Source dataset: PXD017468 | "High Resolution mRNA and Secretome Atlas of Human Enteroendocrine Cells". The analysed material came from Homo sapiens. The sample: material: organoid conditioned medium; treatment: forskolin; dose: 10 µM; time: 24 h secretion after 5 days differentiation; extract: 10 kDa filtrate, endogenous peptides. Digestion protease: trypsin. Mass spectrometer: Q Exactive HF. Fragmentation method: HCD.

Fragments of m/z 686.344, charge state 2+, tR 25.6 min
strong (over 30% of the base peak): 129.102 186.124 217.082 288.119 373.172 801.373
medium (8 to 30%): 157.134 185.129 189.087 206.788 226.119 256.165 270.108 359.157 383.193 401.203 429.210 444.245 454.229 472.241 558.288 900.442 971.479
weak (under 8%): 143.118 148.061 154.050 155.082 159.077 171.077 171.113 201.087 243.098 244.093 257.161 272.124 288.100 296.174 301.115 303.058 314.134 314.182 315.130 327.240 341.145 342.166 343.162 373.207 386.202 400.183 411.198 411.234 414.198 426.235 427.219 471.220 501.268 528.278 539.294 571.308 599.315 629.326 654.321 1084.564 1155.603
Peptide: SEALAVDGAGKPGAE (prob. 99%)
PTMs: none
Calculated monoisotopic mass: 1370.6678 Da
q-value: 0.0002
Protein match: Chromogranin-A (CHGA, P10645)
Protein positions: 272-286
Taxon: Homo sapiens
Measured neutral mass: 1370.673 Da
Specificity: one end was not made by the enzyme
Fragment matches: 148.061 y1, 373.172 y4, 501.268 y5, 558.288 y6, 629.326 y7, 801.373 y9, 900.442 y10, 971.479 y11, 1084.564 y12, 1155.603 y13, 217.082 b2, 288.119 b3, 401.203 b4, 472.241 b5, 571.308 b6, 201.087 y2-18, 270.108 b3-18, 383.193 b4-18, 454.229 b5-18, 189.087 a2, 373.207 a4, 444.245 a5, 143.118 int(AV-28), 155.082 int(PG), 157.134 int(AL-28), 171.113 int(AV), 185.129 int(AL), 186.124 int(GK), 226.119 int(PGA), 244.093 int(DGA), 256.165 int(ALA), 257.161 int(AGK), 272.124 int(VDG), 301.115 int(DGAG), 314.182 int(GAGK), 343.162 int(AVDG)